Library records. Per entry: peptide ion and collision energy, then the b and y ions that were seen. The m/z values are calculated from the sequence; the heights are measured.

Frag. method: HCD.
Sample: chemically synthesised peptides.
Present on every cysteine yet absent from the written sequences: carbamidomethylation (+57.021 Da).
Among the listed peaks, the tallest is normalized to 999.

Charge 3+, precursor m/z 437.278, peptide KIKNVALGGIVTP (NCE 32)
994.641: 90 <b10>; 881.557: 160 <b9>; 824.535: 20 <b8>; 767.514: 30 <b7>; 654.430: 40 <b6>; 583.393: 30 <b5>
497.824: 40 <b10(2+)>; 484.324: 100 <b4>; 441.282: 70 <b9(2+)>; 384.261: 20 <b7(2+)>; 370.281: 20 <b3>; 242.186: 20 <b2>
217.118: 170 <y2>; 116.071: 999 <y1>

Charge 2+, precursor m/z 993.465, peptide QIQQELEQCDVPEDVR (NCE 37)
1616.722: 30 <y13>; 1488.663: 40 <y12>; 1359.621: 70 <y11>; 1246.537: 110 <y10>; 1117.494: 100 <y9>; 989.436: 100 <y8>
829.405: 60 <y7>; 714.378: 330 <y6>; 627.310: 20 <b5>; 615.310: 559 <y5>; 518.257: 20 <y4>; 498.267: 20 <b4>
389.214: 70 <y3>; 370.208: 100 <b3>; 274.187: 999 <y2>; 242.150: 110 <b2>; 175.119: 210 <y1>

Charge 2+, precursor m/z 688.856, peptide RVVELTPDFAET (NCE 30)
1257.647: 70 <b11>; 1128.605: 420 <b10>; 1057.568: 340 <b9>; 910.499: 889 <b8>; 780.341: 30 <y7>; 698.420: 999 <b6>
679.293: 140 <y6>; 629.327: 20 <b11(2+)>; 597.372: 280 <b5>; 564.806: 70 <b10(2+)>; 529.287: 130 <b9(2+)>; 484.288: 130 <b4>
467.214: 10 <y4>; 455.753: 60 <b8(2+)>; 355.245: 60 <b3>; 349.713: 50 <b6(2+)>; 320.145: 30 <y3>; 256.177: 20 <b2>
249.108: 110 <y2>; 120.066: 130 <y1>

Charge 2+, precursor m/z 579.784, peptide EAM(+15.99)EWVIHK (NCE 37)
958.482: 50 <y7>; 811.446: 230 <y6>; 762.313: 20 <b6>; 682.404: 370 <y5>; 663.244: 10 <b5>; 496.324: 360 <y4>
479.744: 40 <y7(2+)>; 477.165: 10 <b4>; 397.256: 400 <y3>; 348.122: 120 <b3>; 284.172: 999 <y2>; 201.087: 100 <b2>
147.113: 300 <y1>

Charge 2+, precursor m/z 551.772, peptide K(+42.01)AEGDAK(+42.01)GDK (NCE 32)
956.432: 30 <b9>; 932.432: 699 <y9>; 861.395: 999 <y8>; 784.384: 20 <b7>; 732.352: 450 <y7>; 675.331: 90 <y6>
614.278: 40 <b6>; 560.304: 170 <y5>; 489.267: 110 <y4>; 428.214: 10 <b4>; 371.193: 220 <b3>; 319.161: 170 <y3>
262.140: 20 <y2>; 242.150: 460 <b2>; 147.113: 110 <y1>

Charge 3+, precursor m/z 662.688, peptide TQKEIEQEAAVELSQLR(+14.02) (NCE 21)
1356.664: 30 <b12>; 1227.622: 70 <b11>; 1128.553: 280 <b10>; 1057.516: 90 <b9>; 1000.579: 90 <y9>; 986.479: 80 <b8>
929.541: 260 <y8>; 899.465: 80 <b16(2+)>; 878.976: 70 <y15(2+)>; 858.504: 430 <y7>; 857.436: 30 <b7>; 842.923: 140 <b15(2+)>
778.894: 180 <b14(2+)>; 759.436: 969 <y6>; 735.378: 400 <b13(2+)>; 729.378: 110 <b6>; 678.836: 789 <b12(2+)>; 630.393: 639 <y5>
614.314: 659 <b11(2+)>; 564.780: 999 <b10(2+)>; 529.262: 559 <b9(2+)>; 517.309: 769 <y4>; 500.793: 20 <y9(2+)>; 493.743: 170 <b8(2+)>
465.274: 60 <y8(2+)>; 430.277: 340 <y3>; 429.756: 210 <y7(2+)>; 429.222: 30 <b7(2+)>; 380.222: 70 <y6(2+)>; 358.208: 20 <b3>
302.219: 290 <y2>; 230.114: 50 <b2>; 189.135: 120 <y1>